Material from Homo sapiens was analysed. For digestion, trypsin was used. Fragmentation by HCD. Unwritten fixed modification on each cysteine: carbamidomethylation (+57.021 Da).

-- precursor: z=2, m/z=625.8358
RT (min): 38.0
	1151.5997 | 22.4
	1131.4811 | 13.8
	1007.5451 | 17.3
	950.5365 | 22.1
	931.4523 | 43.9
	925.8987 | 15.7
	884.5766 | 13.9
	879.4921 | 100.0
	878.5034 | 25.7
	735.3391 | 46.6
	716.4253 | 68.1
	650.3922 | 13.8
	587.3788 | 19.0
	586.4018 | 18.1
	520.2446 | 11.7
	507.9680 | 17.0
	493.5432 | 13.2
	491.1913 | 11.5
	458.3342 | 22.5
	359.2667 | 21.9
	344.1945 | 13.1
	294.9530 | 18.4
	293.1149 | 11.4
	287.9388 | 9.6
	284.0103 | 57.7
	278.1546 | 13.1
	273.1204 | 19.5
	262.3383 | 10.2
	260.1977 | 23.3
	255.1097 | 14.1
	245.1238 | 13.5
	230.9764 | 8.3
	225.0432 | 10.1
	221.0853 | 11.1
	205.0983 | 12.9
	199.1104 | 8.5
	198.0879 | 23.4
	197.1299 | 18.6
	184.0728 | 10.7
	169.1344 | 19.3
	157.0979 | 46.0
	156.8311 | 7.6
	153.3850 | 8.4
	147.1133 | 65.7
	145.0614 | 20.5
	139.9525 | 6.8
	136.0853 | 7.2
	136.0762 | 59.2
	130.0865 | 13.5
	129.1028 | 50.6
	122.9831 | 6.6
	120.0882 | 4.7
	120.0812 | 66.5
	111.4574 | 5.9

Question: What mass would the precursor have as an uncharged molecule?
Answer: 1249.657 Da, which is the difference m/z − 1.00728 multiplied by 2.

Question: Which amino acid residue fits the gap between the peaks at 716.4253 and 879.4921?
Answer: Subtraction gives 163.0668, which matches the residue mass of tyrosine (Y) (163.0633).

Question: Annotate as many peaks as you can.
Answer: y1 +K = 147.1133 | y2 +I = 260.1977 | y3 +V = 359.2667 | y4 +V = 458.3342 | y5 +Q(deam) = 587.3788 | y6 +E = 716.4253 | y7 +Y = 879.4921 | y9 +GA = 1007.5451 | y11 +GS = 1151.5997 | b2 +VG = 157.0979 | y1-NH3 = 130.0865 | a2 = 129.1028 | int. GS = 145.0614 | int. GSGA = 273.1204 | int. YE = 293.1149 | immonium Y = 136.0762

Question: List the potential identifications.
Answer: VGSGAYEQ(deam)VVIK
Posterior probability: 0.99

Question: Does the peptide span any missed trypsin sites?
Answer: No missed sites.

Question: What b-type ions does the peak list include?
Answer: b2.